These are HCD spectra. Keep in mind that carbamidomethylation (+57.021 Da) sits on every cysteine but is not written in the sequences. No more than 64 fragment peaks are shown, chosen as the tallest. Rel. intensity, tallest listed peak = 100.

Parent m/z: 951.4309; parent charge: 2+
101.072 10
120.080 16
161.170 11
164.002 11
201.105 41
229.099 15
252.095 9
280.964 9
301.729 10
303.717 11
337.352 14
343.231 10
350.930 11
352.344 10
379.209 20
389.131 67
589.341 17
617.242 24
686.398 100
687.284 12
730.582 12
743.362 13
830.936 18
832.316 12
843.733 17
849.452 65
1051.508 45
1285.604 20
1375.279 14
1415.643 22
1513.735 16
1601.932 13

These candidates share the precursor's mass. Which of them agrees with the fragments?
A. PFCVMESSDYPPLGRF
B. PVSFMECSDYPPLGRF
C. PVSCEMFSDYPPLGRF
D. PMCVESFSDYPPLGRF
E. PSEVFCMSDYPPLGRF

D
How many b and y ions does each candidate match? 5 for A, 5 for B, 5 for C, 10 for D and 5 for E.

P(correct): 0.99
Interpreted peaks: {"120.080": "Imm-F", "201.105": "a(2)", "229.099": "b(2)", "379.209": "y(3)", "389.131": "b(3)", "589.341": "y(5)", "617.242": "b(5)", "686.398": "y(6)", "849.452": "y(7)", "1051.508": "y(9)", "1285.604": "y(11)", "1513.735": "y(13)"}